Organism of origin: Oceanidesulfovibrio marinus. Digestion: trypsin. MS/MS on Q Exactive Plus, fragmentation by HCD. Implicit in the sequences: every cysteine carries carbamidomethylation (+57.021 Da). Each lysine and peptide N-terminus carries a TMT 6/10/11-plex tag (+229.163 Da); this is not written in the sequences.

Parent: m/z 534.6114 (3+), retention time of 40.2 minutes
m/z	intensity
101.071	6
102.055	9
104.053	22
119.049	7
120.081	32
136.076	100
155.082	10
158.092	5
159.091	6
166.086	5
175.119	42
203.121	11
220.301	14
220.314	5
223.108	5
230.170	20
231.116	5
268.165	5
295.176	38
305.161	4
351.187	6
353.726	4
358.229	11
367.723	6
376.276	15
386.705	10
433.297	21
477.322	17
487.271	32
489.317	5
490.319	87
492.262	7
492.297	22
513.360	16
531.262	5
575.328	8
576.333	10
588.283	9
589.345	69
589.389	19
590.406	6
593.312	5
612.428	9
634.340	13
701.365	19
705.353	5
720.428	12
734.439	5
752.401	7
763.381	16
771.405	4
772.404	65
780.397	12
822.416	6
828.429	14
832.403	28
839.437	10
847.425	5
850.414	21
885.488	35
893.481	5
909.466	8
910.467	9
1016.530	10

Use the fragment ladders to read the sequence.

Precursor record: m/z 534.6114 | charge 3+ | neutral mass 1600.812 Da.

From a start of water plus a proton (19.018), the y ions read from the C-terminal end:
y1 175.119: +156.101 = R
y(n) 492.297: +317.178 = a stretch of undetermined residues
y(n) 589.345: +97.048 = P
y(n) 752.401: +163.056 = Y
y(n) 839.437: +87.036 = S
Between the last y ion and the whole peptide (MH+): 762.38 = a stretch of undetermined residues

b series, reading in from the N-terminus, initial value a proton (1.007):
b1 358.229: +357.222 = Q with the terminal +229.16
b2 487.271: +129.042 = E
b3 634.340: +147.069 = F
b4 763.381: +129.041 = E
b5 850.414: +87.033 = S

Partial sequence: QEFESYP<317.178>R.

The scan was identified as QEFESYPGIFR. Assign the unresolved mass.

- GIF: calculated 317.174, observed 317.178
Whole peptide: calculated 1600.809 Da, measured 1600.812.

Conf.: 99%
Assigned peaks: imm Q = 101.071; imm E = 102.055; imm F = 120.081; imm Y = 136.076; PG internal = 155.082; y(1)-NH3 = 158.092; y(1) = 175.119; cleaved tag = 230.170; PGI internal = 268.165; y(5) 2+ = 295.176; y(2)-NH3 = 305.161; b(1) = 358.229; b(2) = 487.271; y(4) = 492.297; y(5) = 589.345; b(3) = 634.340; y(6) = 752.401; b(4) = 763.381; y(7)-NH3 = 822.416; b(5)-H2O = 832.403; y(7) = 839.437; b(5) = 850.414